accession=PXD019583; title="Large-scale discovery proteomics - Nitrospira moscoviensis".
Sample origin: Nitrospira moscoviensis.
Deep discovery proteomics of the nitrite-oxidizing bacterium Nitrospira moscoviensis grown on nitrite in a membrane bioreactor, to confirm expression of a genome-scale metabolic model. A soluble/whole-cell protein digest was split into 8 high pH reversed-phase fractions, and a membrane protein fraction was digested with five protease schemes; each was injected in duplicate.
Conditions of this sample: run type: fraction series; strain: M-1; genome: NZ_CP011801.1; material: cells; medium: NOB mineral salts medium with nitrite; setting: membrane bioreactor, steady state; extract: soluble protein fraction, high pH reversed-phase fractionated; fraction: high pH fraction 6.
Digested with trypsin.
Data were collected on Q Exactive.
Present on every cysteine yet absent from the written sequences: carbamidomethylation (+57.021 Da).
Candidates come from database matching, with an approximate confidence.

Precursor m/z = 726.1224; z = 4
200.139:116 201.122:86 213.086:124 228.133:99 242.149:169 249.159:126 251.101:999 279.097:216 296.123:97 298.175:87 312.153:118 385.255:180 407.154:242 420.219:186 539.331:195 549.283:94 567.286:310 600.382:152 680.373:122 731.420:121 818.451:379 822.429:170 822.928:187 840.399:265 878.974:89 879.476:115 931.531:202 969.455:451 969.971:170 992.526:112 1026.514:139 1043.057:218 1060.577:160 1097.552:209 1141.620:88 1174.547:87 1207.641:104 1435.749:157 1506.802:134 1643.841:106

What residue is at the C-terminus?
It is arginine (R).

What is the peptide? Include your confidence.
- DYQVDPVTGAVLHADLFEISMSKPIR, near certain

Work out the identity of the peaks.
385.255 y3, 600.382 y5, 731.420 y6, 818.451 y7, 931.531 y8, 1060.577 y9, 1207.641 y10, 1435.749 y12, 1506.802 y13, 1643.841 y14, 822.429 y14++, 878.974 y15++, 992.526 y18++, 1043.057 y19++, 279.097 b2, 407.154 b3, 251.101 a2, 200.139 internal QV-CO, 201.122 internal VT, 213.086 internal DP, 228.133 internal QV, 298.175 internal PVT, 312.153 internal VDP, 822.928 y14++ isotope, 879.476 y15++ isotope